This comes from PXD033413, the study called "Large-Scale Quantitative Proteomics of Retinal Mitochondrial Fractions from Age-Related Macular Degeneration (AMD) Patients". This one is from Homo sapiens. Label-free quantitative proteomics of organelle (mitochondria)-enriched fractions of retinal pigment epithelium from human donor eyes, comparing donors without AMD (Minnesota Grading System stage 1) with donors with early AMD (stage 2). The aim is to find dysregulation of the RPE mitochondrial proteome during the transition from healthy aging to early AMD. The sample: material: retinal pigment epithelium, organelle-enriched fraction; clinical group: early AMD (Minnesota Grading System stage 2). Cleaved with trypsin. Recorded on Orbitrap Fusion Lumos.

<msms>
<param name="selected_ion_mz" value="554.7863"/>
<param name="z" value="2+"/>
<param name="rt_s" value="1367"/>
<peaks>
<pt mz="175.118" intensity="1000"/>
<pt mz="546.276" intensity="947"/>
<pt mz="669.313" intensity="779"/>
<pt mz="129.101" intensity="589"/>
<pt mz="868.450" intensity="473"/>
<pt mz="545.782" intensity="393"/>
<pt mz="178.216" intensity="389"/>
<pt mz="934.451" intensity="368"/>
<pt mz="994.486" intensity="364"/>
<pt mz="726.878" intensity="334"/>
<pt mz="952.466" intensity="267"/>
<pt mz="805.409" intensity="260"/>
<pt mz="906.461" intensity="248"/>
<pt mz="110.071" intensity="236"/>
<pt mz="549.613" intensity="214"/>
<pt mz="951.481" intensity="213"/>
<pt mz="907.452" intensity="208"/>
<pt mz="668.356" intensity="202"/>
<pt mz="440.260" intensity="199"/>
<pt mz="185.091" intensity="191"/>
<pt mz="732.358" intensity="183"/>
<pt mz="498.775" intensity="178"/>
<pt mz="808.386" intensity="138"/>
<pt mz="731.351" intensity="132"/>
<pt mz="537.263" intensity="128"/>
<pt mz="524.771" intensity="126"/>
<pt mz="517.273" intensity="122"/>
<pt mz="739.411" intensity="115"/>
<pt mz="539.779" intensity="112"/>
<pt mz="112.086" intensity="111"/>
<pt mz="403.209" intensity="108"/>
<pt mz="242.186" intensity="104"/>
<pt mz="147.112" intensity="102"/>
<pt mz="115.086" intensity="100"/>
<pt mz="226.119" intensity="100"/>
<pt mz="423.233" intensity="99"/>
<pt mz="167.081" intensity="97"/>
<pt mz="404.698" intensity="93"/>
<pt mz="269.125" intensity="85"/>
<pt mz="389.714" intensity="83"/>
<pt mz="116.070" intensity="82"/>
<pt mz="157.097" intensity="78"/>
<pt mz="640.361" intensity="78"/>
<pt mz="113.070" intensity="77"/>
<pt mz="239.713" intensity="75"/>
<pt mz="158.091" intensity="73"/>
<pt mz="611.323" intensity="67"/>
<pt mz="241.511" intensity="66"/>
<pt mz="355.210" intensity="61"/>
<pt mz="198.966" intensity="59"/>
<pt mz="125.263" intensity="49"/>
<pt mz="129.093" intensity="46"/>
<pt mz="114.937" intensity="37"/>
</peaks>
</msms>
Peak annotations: 175.12 -> y1; 669.31 -> y5; 185.09 -> b2; 440.26 -> b4; 668.36 -> b6; 805.41 -> b7; 403.21 -> b7²⁺; 934.45 -> b8; 158.09 -> y1-NH3; 808.39 -> y6-NH3; 404.70 -> y6-NH3²⁺; 906.46 -> y7-H2O; 907.45 -> y7-NH3; 994.49 -> y8-NH3; 167.08 -> b2-H2O; 423.23 -> b4-NH3; 157.10 -> a2; 640.36 -> a6; 545.78 -> precursor-H2O²⁺; 546.28 -> precursor-NH3²⁺; 110.07 -> immonium H; 112.09 -> immonium R-NH3
Candidate: PSVRPMHER
P(correct): 98%
Close rivals: none
Elemental formula: C46H77N17O13S
Theoretical neutral mass: 1107.5607 Da
Precursor mass error: -2.4 ppm
Backbone bonds with an ion: 5 of 8
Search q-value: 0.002
From protein: OCIA domain-containing protein 1 (OCIAD1, Q9NX40)
Location: 220-228
Organism: Homo sapiens
Precursor neutral mass: 1107.558 Da
Termini: one end was not made by the enzyme
Residues whose order the peaks leave open: P1-S2, V3-R4, P5-M6